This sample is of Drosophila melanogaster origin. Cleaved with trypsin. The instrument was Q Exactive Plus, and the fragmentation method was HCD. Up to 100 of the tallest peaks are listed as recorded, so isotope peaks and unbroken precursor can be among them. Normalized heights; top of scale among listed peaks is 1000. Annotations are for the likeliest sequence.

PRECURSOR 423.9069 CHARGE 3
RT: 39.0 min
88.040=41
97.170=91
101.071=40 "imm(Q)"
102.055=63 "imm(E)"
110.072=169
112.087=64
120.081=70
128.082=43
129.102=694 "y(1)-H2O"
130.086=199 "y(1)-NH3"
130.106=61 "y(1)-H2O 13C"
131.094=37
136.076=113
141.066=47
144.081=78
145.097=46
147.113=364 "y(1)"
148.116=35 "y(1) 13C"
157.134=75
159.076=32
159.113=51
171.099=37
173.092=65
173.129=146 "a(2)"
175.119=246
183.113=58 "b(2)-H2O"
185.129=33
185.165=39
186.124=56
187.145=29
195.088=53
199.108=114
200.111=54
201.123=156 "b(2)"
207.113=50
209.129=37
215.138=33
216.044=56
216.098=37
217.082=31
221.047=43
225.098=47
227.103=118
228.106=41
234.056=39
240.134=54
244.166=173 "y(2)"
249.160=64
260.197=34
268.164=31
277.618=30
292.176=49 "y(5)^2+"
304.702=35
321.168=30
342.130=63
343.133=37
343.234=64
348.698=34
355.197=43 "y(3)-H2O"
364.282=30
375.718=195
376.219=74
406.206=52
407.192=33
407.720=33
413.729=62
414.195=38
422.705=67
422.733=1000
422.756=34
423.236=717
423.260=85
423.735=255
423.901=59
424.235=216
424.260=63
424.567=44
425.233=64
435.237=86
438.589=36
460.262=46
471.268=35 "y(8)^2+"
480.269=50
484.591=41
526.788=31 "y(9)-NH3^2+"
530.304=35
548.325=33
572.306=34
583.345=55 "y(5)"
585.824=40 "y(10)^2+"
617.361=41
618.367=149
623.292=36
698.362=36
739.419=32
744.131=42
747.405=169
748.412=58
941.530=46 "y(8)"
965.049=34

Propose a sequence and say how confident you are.
1. VTQKETPLEPK (99%)

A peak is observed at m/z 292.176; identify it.
m/z 292.176 is y(5)^2+: the last 5 residues (PLEPK), charge 2+.

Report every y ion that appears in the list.
y1, y2, y5, y8 and y10.

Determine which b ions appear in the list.
b2.

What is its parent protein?
Uncharacterized protein, isoform T (CG3950, M9PDW8), residues 2193 to 2203 (not unique: other genes encoding it, 2).